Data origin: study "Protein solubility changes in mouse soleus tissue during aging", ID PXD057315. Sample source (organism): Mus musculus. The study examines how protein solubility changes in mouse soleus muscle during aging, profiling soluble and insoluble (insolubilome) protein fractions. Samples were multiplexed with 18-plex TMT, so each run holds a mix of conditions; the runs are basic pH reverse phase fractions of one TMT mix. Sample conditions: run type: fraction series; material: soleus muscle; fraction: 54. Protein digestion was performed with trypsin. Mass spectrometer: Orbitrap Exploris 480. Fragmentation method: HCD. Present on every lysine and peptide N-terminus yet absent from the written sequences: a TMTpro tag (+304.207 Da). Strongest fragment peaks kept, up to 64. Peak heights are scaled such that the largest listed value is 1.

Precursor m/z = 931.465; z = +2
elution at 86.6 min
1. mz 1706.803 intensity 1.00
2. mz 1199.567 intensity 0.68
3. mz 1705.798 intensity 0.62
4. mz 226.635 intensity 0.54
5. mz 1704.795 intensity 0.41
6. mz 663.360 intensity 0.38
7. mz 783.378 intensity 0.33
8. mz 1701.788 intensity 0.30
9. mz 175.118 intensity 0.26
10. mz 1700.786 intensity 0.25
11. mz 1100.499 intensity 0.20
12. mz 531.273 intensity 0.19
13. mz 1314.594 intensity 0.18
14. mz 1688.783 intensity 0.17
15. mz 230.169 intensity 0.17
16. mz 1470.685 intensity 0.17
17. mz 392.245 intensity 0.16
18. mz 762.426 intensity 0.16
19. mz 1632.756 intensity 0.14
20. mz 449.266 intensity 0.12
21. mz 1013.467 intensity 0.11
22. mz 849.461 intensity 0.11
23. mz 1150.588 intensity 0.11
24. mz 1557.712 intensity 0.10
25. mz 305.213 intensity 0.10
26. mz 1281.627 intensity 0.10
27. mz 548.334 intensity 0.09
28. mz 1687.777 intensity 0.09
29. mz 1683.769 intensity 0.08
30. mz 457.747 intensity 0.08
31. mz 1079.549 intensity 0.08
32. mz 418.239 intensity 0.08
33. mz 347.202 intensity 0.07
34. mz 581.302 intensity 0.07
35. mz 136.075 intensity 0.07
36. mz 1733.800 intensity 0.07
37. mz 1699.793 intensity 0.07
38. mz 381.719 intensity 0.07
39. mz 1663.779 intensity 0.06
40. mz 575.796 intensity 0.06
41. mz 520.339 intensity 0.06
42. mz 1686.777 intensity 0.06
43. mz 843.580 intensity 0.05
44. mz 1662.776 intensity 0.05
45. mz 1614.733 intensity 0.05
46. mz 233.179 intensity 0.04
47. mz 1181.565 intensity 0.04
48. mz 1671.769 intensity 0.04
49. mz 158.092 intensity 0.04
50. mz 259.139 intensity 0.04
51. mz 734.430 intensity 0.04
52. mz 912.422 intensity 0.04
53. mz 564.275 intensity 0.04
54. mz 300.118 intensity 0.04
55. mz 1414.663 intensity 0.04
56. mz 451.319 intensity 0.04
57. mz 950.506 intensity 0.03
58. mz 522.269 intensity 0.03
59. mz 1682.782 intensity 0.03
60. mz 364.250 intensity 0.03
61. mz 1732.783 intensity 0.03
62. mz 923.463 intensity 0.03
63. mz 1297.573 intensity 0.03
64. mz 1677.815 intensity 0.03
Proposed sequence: SGVDVSTEAMYAATR (firm)
PTMs: only the fixed ones; Explained intensity: 44%; Backbone bonds with an ion: 13 of 14
Matched peaks:
175.118  y1
347.202  y3
418.239  y4
581.302  y5
783.378  y7
912.422  y8
1013.467  y9
1100.499  y10
1199.567  y11
1314.594  y12
1470.685  y14
392.245  b1
449.266  b2
548.334  b3
663.360  b4
762.426  b5
849.461  b6
950.506  b7
1079.549  b8
1150.588  b9
1281.627  b10
158.092  y1-NH3
259.139  y2-NH3
564.275  y5-NH3
1181.565  y11-H2O
1297.573  y12-NH3
364.250  a1
520.339  a3
734.430  a5
136.075  imm(Y)
305.213  intact tag